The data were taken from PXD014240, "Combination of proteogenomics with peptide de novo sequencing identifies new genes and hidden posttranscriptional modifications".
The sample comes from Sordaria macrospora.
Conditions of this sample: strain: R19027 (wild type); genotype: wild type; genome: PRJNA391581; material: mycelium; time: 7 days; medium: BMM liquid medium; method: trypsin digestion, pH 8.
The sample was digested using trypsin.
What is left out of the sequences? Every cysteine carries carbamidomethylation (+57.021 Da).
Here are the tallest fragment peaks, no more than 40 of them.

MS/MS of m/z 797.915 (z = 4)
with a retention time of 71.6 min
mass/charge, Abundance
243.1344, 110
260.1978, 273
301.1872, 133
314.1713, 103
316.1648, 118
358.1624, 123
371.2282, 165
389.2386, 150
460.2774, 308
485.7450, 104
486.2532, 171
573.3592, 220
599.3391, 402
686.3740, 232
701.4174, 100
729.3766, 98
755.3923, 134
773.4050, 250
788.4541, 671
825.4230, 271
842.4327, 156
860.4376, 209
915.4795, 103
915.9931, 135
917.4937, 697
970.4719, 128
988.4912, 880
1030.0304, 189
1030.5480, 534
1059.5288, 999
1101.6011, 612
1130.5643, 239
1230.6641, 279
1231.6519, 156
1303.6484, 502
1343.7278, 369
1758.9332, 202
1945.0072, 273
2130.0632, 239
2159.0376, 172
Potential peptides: {"KIDELSSSQAANDADATKLEALESQIAELK": "90%"}
Calculated monoisotopic mass: 3187.6096 Da
Share of listed intensity explained: 84%
Bond coverage: 22 of 29
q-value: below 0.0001
Protein: Uncharacterized protein (SMACR_03465, A0A8S8ZXP4)
Organism: Sordaria macrospora
Observed mass: 3187.631 Da
Stretches of unproven order: K1-E4, D15-K18, L29-K30
Ions assigned:
| m/z | ion |
|---|---|
| 243.1344 | int. EL |
| 260.1978 | y2 |
| 301.1872 | int. ATK |
| 314.1713 | int. LEA |
| 358.1624 | int. IDE |
| 371.2282 | y3-H2O |
| 389.2386 | y3 |
| 460.2774 | y4 |
| 485.7450 | b9-H2O^2 |
| 486.2532 | b4 |
| 573.3592 | y5 |
| 599.3391 | b5 |
| 686.3740 | b6 |
| 701.4174 | y6 |
| 755.3923 | b7-H2O |
| 773.4050 | b7 |
| 788.4541 | y7 |
| 842.4327 | b8-H2O |
| 860.4376 | b8 |
| 915.4795 | y17^2 |
| 917.4937 | y8 |
| 970.4719 | b9-H2O |
| 988.4912 | b9 |
| 1030.0304 | y19^2 |
| 1059.5288 | b10 |
| 1101.6011 | y10 |
| 1130.5643 | b11 |
| 1230.6641 | y11 |
| 1343.7278 | y12 |
| 1758.9332 | y16 |
| 1945.0072 | y18 |
| 2130.0632 | y20 |
| 2159.0376 | b21 |